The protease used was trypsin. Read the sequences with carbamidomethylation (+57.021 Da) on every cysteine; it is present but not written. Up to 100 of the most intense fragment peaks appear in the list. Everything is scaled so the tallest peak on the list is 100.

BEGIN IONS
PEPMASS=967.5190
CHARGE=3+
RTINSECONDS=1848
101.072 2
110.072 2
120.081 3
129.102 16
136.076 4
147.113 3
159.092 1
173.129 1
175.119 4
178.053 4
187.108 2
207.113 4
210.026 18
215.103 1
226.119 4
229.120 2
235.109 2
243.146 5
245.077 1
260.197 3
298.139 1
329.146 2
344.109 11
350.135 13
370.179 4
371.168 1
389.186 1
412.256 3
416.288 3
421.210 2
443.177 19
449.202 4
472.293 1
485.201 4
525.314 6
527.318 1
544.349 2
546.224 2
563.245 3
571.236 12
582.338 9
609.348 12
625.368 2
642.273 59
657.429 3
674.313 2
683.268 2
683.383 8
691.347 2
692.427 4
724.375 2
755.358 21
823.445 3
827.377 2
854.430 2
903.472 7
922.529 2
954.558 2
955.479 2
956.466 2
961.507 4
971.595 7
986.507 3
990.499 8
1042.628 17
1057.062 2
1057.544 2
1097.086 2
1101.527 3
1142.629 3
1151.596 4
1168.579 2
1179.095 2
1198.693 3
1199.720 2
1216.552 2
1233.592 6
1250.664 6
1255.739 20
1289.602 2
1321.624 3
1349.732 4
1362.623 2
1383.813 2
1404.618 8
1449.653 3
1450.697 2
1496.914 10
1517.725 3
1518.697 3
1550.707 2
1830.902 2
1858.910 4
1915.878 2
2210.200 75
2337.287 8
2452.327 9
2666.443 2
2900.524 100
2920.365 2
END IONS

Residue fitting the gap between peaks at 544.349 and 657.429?
The spacing comes out at 113.080. That corresponds to leucine or isoleucine (L/I), residue mass 113.084.

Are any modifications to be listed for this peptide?
No.

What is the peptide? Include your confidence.
  SFDVNKPGTEVDDLKGGVAGGSIIQGVLK	99%

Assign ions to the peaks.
[(147.113, "y1 +K"), (260.197, "y2 +L"), (416.288, "y4 +GV"), (544.349, "y5 +Q"), (657.429, "y6 +I"), (971.595, "y10"), (1042.628, "y11 +A"), (1198.693, "y13 +GV"), (1255.739, "y14 +G"), (1383.813, "y15 +K"), (692.427, "y15 2+"), (1496.914, "y16 +L"), (1057.062, "y22 2+"), (2210.200, "y23 +P"), (2452.327, "y25 +NK"), (2666.443, "y27 +DV"), (235.109, "b2 +SF"), (350.135, "b3 +D"), (449.202, "b4 +V"), (563.245, "b5 +N"), (691.347, "b6 +K"), (1289.602, "b12"), (1404.618, "b13 +D"), (1517.725, "b14 +L"), (1858.910, "b18"), (1179.095, "b24 2+"), (129.102, "y1-H2O"), (527.318, "y5-NH3"), (954.558, "y10-NH3"), (1097.086, "y23-NH3 2+"), (546.224, "b5-NH3"), (674.313, "b6-NH3"), (956.466, "b19-H2O 2+"), (207.113, "a2"), (421.210, "a4"), (961.507, "precursor-H2O 3+"), (2900.524, "precursor"), (243.146, "KGG internal"), (329.146, "DVN internal"), (412.256, "IIQG internal"), (101.072, "Imm-Q"), (120.081, "Imm-F")]